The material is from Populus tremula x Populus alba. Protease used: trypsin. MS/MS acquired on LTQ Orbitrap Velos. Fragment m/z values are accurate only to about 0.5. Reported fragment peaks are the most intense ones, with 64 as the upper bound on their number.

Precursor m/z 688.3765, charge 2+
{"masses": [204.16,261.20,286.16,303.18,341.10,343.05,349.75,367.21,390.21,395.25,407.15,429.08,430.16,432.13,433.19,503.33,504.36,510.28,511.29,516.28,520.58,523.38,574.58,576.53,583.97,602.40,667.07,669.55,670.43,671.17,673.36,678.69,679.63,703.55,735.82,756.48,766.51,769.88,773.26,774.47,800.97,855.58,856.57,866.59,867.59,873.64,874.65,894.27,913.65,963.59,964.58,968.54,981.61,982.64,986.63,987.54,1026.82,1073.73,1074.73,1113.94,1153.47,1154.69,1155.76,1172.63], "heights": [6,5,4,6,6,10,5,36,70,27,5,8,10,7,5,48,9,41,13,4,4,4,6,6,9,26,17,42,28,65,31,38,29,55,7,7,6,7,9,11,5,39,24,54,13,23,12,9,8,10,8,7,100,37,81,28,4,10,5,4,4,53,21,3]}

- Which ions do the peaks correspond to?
  m/z 204.16: y2
m/z 286.16: y3-NH3
m/z 303.18: y3
m/z 390.21: y4
m/z 395.25: b4
m/z 503.33: y5
m/z 504.36: y5 isotope
m/z 510.28: b5
m/z 511.29: b5 isotope
m/z 576.53: y11^2+
m/z 602.40: y6
m/z 673.36: b6
m/z 703.55: y7
m/z 756.48: b7-H2O
m/z 774.47: b7
m/z 866.59: y8
m/z 867.59: y8 isotope
m/z 963.59: y9-H2O
m/z 968.54: b9-H2O
m/z 981.61: y9
m/z 982.64: y9 isotope
m/z 986.63: b9
m/z 987.54: b9 isotope
m/z 1073.73: b10
m/z 1074.73: b10 isotope
m/z 1154.69: b11-H2O
m/z 1155.76: b11-H2O isotope
m/z 1172.63: b11

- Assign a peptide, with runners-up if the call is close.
  * (pyro)-QLGIDYTVISVGK: 99%

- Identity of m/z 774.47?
  At m/z 774.47: b7, corresponding to the first 7 residues (QLGIDYT), charge 1+.

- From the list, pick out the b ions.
  b4, b5, b6, b7, b9, b10 and b11.

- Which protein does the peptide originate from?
  F-ATPase gamma subunit (D5086_0000267310, A0A4U5NL80), residues 161 to 173; it is shared, with other genes numbering 1.

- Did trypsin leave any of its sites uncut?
  No site was missed.